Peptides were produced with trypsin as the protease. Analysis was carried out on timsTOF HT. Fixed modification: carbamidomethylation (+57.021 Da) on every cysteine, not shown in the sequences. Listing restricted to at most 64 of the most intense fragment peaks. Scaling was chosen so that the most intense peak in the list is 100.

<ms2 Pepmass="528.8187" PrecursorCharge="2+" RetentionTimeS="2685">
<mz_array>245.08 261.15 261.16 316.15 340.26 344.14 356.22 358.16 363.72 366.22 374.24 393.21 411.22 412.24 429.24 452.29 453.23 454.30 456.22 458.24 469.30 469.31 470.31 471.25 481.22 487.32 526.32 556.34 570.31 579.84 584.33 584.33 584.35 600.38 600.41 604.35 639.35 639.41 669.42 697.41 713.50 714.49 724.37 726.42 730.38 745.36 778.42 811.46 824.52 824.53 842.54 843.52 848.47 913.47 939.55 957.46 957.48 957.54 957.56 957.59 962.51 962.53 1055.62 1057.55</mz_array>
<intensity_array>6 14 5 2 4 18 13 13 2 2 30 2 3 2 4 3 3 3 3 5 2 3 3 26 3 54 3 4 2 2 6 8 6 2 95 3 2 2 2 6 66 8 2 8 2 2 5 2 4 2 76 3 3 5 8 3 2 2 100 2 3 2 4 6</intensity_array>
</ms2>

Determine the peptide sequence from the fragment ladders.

Precursor (2+) at m/z 528.8187: neutral mass 1055.623 Da.

Reading from the C-terminal end, the y series starts at water plus a proton (19.018):
y? 261.15: +242.13 = a gap that fits E + L/I, or K + N (order open)
y? 374.24: +113.09 = L/I
y? 487.32: +113.08 = L/I
y? 600.41: +113.09 = L/I
y? 713.50: +113.09 = L/I
y? 842.54: +129.04 = E
y? 957.56: +115.02 = D
Mass difference, last y ion to MH+: 99.07 = V

Stepping through the b ions from the N-terminus, beginning from a proton (1.007):
b? 344.14: +343.13 = unidentified residues
b? 570.31: +226.17 = perhaps L/I + L/I

Together the steps give VDELLLL(242.13 Da), with each open stretch written as its mass. L is written for L/I.

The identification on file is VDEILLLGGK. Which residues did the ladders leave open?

242.13 Da is GGK, whose residues add up to 242.138.
Its calculated mass is 1055.623 Da, and the precursor gives 1055.623.

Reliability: 99%
Marked peaks: {"y9": 957.56, "y6": 600.41, "y8": 842.54, "y7": 713.50, "y5": 487.32, "y4": 374.24, "int. DEIL": 471.25, "b3": 344.14, "y3": 261.15, "int. DEI": 358.16, "int. EIL": 356.22, "y9-H2O": 939.55, "int. DE": 245.08, "y8-H2O": 824.52, "int. ILL": 340.26, "a3": 316.15, "b5": 570.31, "int. EILL": 469.30}